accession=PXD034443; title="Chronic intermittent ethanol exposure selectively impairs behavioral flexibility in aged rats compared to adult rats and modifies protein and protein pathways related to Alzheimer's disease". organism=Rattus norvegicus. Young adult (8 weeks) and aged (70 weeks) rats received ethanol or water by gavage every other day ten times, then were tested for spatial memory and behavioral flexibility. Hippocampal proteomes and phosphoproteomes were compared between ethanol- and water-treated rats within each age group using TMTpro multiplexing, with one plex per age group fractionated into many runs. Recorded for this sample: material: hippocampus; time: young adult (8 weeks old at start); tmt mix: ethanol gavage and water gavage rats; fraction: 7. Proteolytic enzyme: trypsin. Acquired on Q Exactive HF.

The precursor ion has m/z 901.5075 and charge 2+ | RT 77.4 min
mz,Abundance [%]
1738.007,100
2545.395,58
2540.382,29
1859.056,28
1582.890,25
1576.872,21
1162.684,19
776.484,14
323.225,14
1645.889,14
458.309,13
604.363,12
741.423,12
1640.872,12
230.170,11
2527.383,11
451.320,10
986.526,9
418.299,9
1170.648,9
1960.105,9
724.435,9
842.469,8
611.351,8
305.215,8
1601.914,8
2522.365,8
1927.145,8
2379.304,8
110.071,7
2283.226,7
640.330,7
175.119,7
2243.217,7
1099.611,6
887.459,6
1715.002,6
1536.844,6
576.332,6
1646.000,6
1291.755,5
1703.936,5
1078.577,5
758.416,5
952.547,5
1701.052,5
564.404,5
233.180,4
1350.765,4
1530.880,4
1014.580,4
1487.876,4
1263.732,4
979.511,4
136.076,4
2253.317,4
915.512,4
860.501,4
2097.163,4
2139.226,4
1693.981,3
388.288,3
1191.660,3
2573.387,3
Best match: [+304.2071]-M[+15.9949]STPIEVLC[+57.0215]K[+304.2071] [fairly high]
Mods: a TMTpro tag on the N-terminus, oxidation on M1, carbamidomethylation on C9 and a TMTpro tag on K10
Elemental formula: C66[13C]14H138N14[15N]4O23S2
Monoisotopic mass: 1800.9975 Da
Precursor error: +1.6 ppm
Matched intensity: 15%
Cleavages seen: 8 of 9
Residues the ladder does not order: P4-I5
Fragment ions: 1162.684 is y_7 | 451.320 is y_1 | 724.435 is y_3 | 611.351 is y_2 | 305.215 is whole tag | 640.330 is b_3 | 576.332 is b_3-CH4SO | 1078.577 is b_7 | 952.547 is y_5 | 1350.765 is y_9 | 1014.580 is b_7-CH4SO | 1263.732 is y_8 | 979.511 is b_6 | 915.512 is b_6-CH4SO | 1191.660 is b_8